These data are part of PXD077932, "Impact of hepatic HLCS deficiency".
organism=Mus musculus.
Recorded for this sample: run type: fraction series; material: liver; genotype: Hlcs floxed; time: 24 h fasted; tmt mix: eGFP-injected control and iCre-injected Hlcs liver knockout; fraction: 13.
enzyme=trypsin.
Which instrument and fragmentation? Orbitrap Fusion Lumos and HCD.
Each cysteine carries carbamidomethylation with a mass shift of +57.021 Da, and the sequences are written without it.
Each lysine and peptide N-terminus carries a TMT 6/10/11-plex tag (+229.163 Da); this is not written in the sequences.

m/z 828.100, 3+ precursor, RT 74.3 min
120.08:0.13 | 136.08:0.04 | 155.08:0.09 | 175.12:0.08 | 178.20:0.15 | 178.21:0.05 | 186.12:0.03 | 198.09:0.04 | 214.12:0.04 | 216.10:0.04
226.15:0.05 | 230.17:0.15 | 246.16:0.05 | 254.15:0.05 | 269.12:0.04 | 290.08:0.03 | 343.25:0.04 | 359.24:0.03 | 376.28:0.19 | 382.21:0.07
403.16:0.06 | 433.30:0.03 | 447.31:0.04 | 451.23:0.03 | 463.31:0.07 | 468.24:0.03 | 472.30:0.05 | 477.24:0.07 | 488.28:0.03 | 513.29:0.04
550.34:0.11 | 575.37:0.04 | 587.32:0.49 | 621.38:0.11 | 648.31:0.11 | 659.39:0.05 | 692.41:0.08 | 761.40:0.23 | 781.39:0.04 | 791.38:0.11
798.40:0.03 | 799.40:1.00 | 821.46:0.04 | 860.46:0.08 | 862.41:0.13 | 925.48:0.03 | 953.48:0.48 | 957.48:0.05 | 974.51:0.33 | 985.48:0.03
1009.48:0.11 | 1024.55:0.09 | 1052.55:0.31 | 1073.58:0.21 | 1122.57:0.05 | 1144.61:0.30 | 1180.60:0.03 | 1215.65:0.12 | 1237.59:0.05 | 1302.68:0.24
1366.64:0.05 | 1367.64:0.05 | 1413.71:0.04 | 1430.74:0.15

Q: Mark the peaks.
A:
m/z 175.12: y1 +R
m/z 246.16: y2 +A
m/z 359.24: y3 +L
m/z 488.28: y4 +E
m/z 648.31: y5 +C
m/z 761.40: y6 +I
m/z 860.46: y7 +V
m/z 974.51: y8 +N
m/z 1073.58: y9 +V
m/z 1144.61: y10 +A
m/z 1215.65: y11 +A
m/z 1302.68: y12 +S
m/z 1430.74: y13 +Q
m/z 343.25: b1 +L
m/z 472.30: b2 +E
m/z 587.32: b3 +D
m/z 799.40: b5 +PD
m/z 953.48: b7 +PG
m/z 1052.55: b8 +V
m/z 1180.60: b9 +Q
m/z 957.48: y8-NH3
m/z 1413.71: y13-NH3
m/z 781.39: b5-H2O
m/z 925.48: a7
m/z 1024.55: a8
m/z 155.08: internal PG
m/z 186.12: internal VN-CO
m/z 198.09: internal QS-H2O
m/z 214.12: internal VN
m/z 216.10: internal QS
m/z 254.15: internal PGV
m/z 290.08: internal CE
m/z 382.21: internal PGVQ
m/z 403.16: internal ICE
m/z 230.17: tag ion

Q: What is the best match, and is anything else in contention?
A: LEDPDPGVQSAAVNVICELAR, 99%
Further peaks fit a co-eluting peptide: GPEYDAFLDEFM[Oxidation]EAASSK, 3+, precursor 827.74. Ions: y1 376.28, y2 463.31, b3 513.29, y3 550.34, y4 621.38, y5 692.41, b5 791.38, y6 821.46, b6 862.41, b7 1009.48, b8 1122.57, b9 1237.59, b10 1366.64